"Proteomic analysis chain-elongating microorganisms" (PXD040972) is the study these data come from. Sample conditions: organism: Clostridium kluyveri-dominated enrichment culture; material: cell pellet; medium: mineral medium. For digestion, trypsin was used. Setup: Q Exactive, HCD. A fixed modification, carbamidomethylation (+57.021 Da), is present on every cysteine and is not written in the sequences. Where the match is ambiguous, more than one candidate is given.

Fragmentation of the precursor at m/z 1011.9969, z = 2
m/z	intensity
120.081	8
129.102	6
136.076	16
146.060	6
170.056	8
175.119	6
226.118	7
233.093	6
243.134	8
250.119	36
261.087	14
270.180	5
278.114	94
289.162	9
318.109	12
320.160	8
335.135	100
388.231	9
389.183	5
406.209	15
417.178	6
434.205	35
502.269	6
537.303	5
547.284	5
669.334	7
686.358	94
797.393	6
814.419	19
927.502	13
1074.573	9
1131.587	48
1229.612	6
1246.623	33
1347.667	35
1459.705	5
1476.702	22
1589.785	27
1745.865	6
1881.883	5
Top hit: NYGVIETNGFIQPSNVDR (very likely)
Theoretical neutral mass: 2021.9807 Da
Explained intensity: 68%
Backbone bonds with an ion: 7 of 17
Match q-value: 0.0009
Observed mass: 2021.979 Da
Stretches of unproven order: N1-Y2, N8-D17
Peaks accounted for:
- 335.135: b(3)
- 278.114: b(2)
- 250.119: a(2)
- 1347.667: y(12)
- 434.205: b(4)
- 1246.623: y(11)
- 1589.785: y(14)
- 1476.702: y(13)
- 136.076: immonium Y
- 406.209: a(4)
- 261.087: b(2)-NH3
- 318.109: b(3)-NH3
- 243.134: internal-IE
- 120.081: immonium F
- 320.160: internal-YGV
- 226.118: internal-QP
- 669.334: y(6)-H2O
- 175.119: y(1)
- 1229.612: y(11)-NH3
- 417.178: b(4)-NH3
- 797.393: y(7)-H2O
- 1745.865: y(16)
- 1459.705: y(13)-NH3
- 547.284: b(5)
- 270.180: internal-GVI